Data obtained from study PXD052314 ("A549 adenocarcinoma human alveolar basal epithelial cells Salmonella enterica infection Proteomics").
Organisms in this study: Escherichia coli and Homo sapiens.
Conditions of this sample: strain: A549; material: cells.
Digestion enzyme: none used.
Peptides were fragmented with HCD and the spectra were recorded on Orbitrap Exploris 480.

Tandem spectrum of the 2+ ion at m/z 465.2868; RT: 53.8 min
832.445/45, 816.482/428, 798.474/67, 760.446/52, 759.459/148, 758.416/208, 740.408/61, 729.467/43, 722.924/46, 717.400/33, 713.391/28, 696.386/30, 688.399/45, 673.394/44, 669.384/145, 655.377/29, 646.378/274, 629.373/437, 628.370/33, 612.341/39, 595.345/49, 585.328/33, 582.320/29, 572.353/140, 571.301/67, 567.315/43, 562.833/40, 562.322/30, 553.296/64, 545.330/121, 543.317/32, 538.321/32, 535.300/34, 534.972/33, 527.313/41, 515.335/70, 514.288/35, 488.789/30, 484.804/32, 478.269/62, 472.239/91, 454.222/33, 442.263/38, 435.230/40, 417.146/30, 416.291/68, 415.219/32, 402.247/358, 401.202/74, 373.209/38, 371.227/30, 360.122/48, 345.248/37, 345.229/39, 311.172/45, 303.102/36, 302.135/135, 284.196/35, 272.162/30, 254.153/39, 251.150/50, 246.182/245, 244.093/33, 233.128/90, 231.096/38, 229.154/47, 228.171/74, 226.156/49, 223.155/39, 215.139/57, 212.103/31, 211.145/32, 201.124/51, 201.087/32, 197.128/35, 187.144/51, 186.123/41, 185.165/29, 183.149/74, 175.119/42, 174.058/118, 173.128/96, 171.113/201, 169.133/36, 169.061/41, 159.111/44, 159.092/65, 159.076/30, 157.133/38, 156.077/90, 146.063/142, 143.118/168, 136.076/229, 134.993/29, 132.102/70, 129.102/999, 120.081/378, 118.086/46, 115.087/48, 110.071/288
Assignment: LGLTEAVKV
Posterior probability: 0.99
PTMs: none
Theoretical neutral mass: 928.5593 Da
Mass error: -0.3 ppm
Explained intensity: 27%
Bonds covered: 8 of 8
From protein: General transcription factor II-I (GTF2I, P78347)
Precursor neutral mass: 928.559 Da
Order taken from the database: none
Fragment ions:
* 816.482 = y8
* 646.378 = y6
* 246.182 = y2
* 171.113 = b2
* 143.118 = a2
* 759.459 = y7
* 302.135 = internal TEA
* 545.330 = y5
* 401.202 = internal GLTE
* 228.171 = y2-H2O
* 416.291 = y4
* 798.474 = y8-H2O
* 229.154 = y2-NH3
* 118.086 = y1
* 567.315 = b6-H2O
* 345.248 = y3
* 284.196 = b3
* 514.288 = b5
* 585.328 = b6
* 628.370 = y6-H2O
* 415.219 = internal LTEA
* 272.162 = internal GLT
* 371.227 = y7-H2O++